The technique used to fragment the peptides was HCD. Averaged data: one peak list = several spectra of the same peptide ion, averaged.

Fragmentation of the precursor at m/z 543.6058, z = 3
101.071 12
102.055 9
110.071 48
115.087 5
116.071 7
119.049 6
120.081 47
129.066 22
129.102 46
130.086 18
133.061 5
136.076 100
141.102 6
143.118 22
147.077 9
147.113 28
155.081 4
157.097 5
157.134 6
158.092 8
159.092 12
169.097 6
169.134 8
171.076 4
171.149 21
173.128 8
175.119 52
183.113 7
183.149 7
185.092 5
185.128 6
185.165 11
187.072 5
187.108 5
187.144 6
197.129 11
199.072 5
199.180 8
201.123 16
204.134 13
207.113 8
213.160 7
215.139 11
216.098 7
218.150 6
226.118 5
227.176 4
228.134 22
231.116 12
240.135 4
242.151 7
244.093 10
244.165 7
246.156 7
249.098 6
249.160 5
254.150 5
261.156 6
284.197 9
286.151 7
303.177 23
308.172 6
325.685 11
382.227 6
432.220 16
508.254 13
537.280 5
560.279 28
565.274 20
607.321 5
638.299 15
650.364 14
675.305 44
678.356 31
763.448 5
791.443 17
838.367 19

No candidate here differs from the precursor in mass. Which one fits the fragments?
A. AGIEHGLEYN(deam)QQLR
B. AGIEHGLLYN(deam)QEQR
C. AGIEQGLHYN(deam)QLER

Candidate B: AGIEHGLLYN(deam)QEQR.

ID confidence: 0.99
Matched peaks:
mz,ion
175.119,y1+
303.177,y2+
432.220,y3+
560.279,y4+
675.305,y5+
838.367,y6+
129.066,b2+
242.151,b3+
508.254,b5+
565.274,b6+
678.356,b7+
791.443,b8+
158.092,y1-NH3+
286.151,y2-NH3+
101.071,a2+
537.280,a6+
650.364,a7+
763.448,a8+
199.180,int(LL-CO)
216.098,int(N(deam)Q-CO)
227.176,int(LL)
244.093,int(N(deam)Q)
284.197,int(GLL)
308.172,int(HGL)
102.055,imm E
110.071,imm H
136.076,imm Y